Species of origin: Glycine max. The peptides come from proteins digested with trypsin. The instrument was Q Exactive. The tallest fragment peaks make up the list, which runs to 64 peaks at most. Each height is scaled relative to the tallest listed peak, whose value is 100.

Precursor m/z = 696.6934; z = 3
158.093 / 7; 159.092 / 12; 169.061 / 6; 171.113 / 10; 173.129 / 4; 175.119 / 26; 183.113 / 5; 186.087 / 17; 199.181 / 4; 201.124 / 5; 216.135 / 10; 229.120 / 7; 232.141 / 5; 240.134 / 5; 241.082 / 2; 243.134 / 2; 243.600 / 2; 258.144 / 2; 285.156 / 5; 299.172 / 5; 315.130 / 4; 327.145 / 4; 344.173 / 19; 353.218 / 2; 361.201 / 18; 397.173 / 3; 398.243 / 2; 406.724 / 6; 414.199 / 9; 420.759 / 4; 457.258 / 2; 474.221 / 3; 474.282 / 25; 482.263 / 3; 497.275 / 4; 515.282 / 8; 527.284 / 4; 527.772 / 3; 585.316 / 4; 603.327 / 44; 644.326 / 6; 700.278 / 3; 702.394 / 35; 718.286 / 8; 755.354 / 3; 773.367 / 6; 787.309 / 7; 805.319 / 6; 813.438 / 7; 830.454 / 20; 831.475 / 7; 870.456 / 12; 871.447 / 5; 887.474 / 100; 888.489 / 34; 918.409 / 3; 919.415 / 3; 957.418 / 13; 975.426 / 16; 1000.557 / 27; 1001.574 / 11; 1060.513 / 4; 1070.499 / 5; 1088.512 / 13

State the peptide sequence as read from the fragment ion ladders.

Precursor m/z 696.6934, charge 3+, neutral mass 2087.058 Da.

y ions read from the C-terminal end; the starting point is water plus a proton (19.018):
y1 175.119: +156.101 = R
y2 361.201: +186.082 = W
y3 474.282: +113.081 = L/I
y4 603.327: +129.045 = E
y5 702.394: +99.067 = V
y6 830.454: +128.060 = Q
y7 887.474: +57.020 = G
y8 1000.557: +113.083 = L/I
Last y ion to MH+: 1087.51 = a stretch of undetermined residues

b ions read from the N-terminal end; the starting point is a proton (1.007):
b2 171.113: +170.106 = a mass that would fit A + V, or G + L/I
b3 258.144: +87.031 = S
b5 515.282: +257.138 = a mass that would fit E + K, or R + T
b6 644.326: +129.044 = E
b7 773.367: +129.041 = E
b9 975.426: +202.059 = a mass that would fit A + M, or D + S
b10 1088.512: +113.086 = L/I

That gives [170.106 Da]S[257.138 Da]EE[202.059 Da]LLGQVELWR; these steps do not settle the rest. Any L could be I.

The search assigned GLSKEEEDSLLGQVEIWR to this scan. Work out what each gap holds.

170.106: GL, 170.106 by calculation
257.138: KE, 257.138 by calculation
202.059: DS, 202.059 by calculation
Calculated mass 2087.053 Da; observed 2087.058 Da.

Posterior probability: 0.99
Fragment ions: 175.119 [y1+ +R], 361.201 [y2+ +W], 474.282 [y3+ +I], 603.327 [y4+ +E], 702.394 [y5+ +V], 830.454 [y6+ +Q], 887.474 [y7+ +G], 1000.557 [y8+ +L], 171.113 [b2+ +GL], 258.144 [b3+ +S], 515.282 [b5+ +KE], 644.326 [b6+ +E], 773.367 [b7+ +E], 975.426 [b9+ +DS], 1088.512 [b10+ +L], 158.093 [y1-NH3+], 344.173 [y2-NH3+], 457.258 [y3-NH3+], 585.316 [y4-H2O+], 406.724 [y6-H2O++], 870.456 [y7-NH3+], 240.134 [b3-H2O+], 497.275 [b5-H2O+], 755.354 [b7-H2O+], 957.418 [b9-H2O+], 1070.499 [b10-H2O+], 1060.513 [a10+], 173.129 [int(LS-CO)], 183.113 [int(LS-H2O)], 186.087 [int(GQ)], 201.124 [int(LS)], 216.135 [int(SK)], 229.120 [int(VE)], 243.134 [int(EI)], 285.156 [int(GQV)], 299.172 [int(LGQ)], 398.243 [int(LGQV)], 414.199 [int(GQVE)], 474.221 [int(SKEE)], 159.092 [imm. W]